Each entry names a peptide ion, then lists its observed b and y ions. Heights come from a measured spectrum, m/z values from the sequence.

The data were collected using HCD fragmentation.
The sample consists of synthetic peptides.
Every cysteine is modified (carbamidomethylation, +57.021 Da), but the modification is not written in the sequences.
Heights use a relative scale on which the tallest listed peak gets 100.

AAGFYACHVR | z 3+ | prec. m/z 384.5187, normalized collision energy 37
[143.081,35] (b2), [175.119,63] (y1), [200.103,5] (b3), [206.127,8] (y3 2+), [274.187,31] (y2)
[286.142,9] (y4 2+), [321.661,9] (y5 2+), [403.192,4] (y6 2+), [411.246,40] (y3), [476.727,1] (y7 2+)
[571.277,62] (y4), [642.314,100] (y5), [805.377,50] (y6), [952.446,1] (y7), [1009.467,1] (y8)

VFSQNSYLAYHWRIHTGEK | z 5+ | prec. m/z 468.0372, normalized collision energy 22
[147.113,3] (y1), [247.144,18] (b2), [334.176,4] (b3), [388.540,2] (y9 3+), [442.895,9] (y10 3+)
[462.235,11] (b4), [466.574,50] (y11 3+), [504.269,100] (y12 3+), [513.778,5] (y8 2+), [558.623,67] (y13 3+)
[576.278,11] (b5), [582.307,7] (y9 2+), [587.634,24] (y14 3+), [625.648,7] (y15 3+), [663.310,9] (b6)
[663.839,13] (y10 2+), [699.357,28] (y11 2+), [755.899,10] (y12 2+)

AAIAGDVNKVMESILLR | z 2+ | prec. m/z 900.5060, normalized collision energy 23
[175.119,28] (y1), [256.166,20] (b3), [327.203,16] (b4), [499.251,24] (b6), [598.320,45] (b7)
[601.403,50] (y5), [651.384,15] (y11 2+), [712.362,17] (b8), [737.408,55] (y13 2+), [772.927,100] (y14 2+)
[829.469,75] (y15 2+), [840.457,16] (b9), [861.486,58] (y7), [939.526,50] (b10), [960.555,62] (y8)
[1088.650,16] (y9), [1199.609,25] (b12), [1202.693,43] (y10), [1301.761,18] (y11), [1473.809,23] (y13)

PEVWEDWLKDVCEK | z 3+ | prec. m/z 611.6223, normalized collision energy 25
[147.113,5] (y1), [227.103,53] (b2), [276.155,2] (y2), [326.171,19] (b3), [389.692,6] (y6 2+)
[436.186,3] (y3), [446.234,3] (y7 2+), [512.250,3] (b4), [535.254,7] (y4), [539.273,25] (y8 2+)
[592.293,1] (b9 2+), [596.787,11] (y9 2+), [641.293,4] (b5), [649.806,6] (b10 2+), [650.281,13] (y5)
[661.308,11] (y10 2+), [699.340,1] (b11 2+), [754.348,57] (y11 2+), [756.320,13] (b6), [778.376,15] (y6)
[803.882,100] (y12 2+), [843.877,2] (b13 2+), [868.403,45] (y13 2+), [891.460,4] (y7), [942.399,4] (b7)
[1055.483,2] (b8), [1077.540,2] (y8), [1192.567,2] (y9), [1298.605,1] (b10), [1321.609,2] (y10)
[1397.674,1] (b11), [1507.689,1] (y11)

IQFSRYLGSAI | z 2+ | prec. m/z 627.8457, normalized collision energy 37
[132.102,27] (y1), [203.139,20] (y2), [242.150,36] (b2), [290.171,1] (y3), [316.679,1] (b5 2+)
[389.218,4] (b3), [398.211,3] (b6 2+), [483.264,1] (b8 2+), [562.298,4] (b10 2+), [571.304,1] (y10 2+)
[623.340,1] (y6), [632.352,11] (b5), [779.441,5] (y7), [795.415,11] (b6), [866.473,24] (y8)
[908.499,7] (b7), [965.520,14] (b8), [1013.541,100] (y9), [1052.552,11] (b9), [1123.589,9] (b10)
[1141.600,15] (y10)